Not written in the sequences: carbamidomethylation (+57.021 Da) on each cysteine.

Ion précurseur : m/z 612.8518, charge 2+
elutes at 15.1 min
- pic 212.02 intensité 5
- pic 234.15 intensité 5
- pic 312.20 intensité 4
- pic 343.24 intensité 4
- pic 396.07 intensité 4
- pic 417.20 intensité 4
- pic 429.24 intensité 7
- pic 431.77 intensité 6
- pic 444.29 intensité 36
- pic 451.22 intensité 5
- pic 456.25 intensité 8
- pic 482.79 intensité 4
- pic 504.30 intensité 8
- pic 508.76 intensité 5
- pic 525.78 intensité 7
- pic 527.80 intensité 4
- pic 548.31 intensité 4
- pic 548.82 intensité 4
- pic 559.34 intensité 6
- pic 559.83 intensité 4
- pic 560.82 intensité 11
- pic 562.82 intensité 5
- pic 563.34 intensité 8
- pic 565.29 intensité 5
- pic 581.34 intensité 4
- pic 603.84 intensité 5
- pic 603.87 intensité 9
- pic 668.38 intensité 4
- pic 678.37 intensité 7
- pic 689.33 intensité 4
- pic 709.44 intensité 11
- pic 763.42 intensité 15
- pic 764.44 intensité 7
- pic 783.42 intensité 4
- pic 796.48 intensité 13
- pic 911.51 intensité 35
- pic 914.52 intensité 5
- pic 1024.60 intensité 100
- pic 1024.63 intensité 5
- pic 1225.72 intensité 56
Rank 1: TVIDSKHPLSK (high)
PTMs: none | Molecular formula: C54H93N15O17 | Calculated monoisotopic mass: 1223.6874 Da | Matched intensity: 56% | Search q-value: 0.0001 | Neutral mass: 1223.689 Da
Peak assignments:
- pic 212.02 intensité 5 n/a
- pic 234.15 intensité 5 y2
- pic 312.20 intensité 4 n/a
- pic 343.24 intensité 4 n/a
- pic 396.07 intensité 4 n/a
- pic 417.20 intensité 4 n/a
- pic 429.24 intensité 7 b4
- pic 431.77 intensité 6 n/a
- pic 444.29 intensité 36 y4
- pic 451.22 intensité 5 n/a
- pic 456.25 intensité 8 y8^2
- pic 482.79 intensité 4 n/a
- pic 504.30 intensité 8 y9-NH3^2
- pic 508.76 intensité 5 n/a
- pic 525.78 intensité 7 n/a
- pic 527.80 intensité 4 n/a
- pic 548.31 intensité 4 n/a
- pic 548.82 intensité 4 n/a
- pic 559.34 intensité 6 n/a
- pic 559.83 intensité 4 n/a
- pic 560.82 intensité 11 n/a
- pic 562.82 intensité 5 n/a
- pic 563.34 intensité 8 y5-H2O
- pic 565.29 intensité 5 n/a
- pic 581.34 intensité 4 y5
- pic 603.84 intensité 5 n/a
- pic 603.87 intensité 9 n/a
- pic 668.38 intensité 4 n/a
- pic 678.37 intensité 7 n/a
- pic 689.33 intensité 4 n/a
- pic 709.44 intensité 11 y6
- pic 763.42 intensité 15 b7-H2O
- pic 764.44 intensité 7 n/a
- pic 783.42 intensité 4 n/a
- pic 796.48 intensité 13 y7
- pic 911.51 intensité 35 y8
- pic 914.52 intensité 5 n/a
- pic 1024.60 intensité 100 y9
- pic 1024.63 intensité 5 n/a
- pic 1225.72 intensité 56 n/a

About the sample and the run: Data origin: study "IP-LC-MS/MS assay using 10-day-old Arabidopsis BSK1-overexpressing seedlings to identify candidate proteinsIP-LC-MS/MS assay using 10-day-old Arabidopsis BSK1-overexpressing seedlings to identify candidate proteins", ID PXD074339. The sample analysed here came from Arabidopsis thaliana. Experimental condition: material: seedlings; time: 10 days; extract: anti-GFP immunoprecipitation. The digest was prepared with trypsin. Acquisition details: instrument timsTOF Pro, fragmentation CID.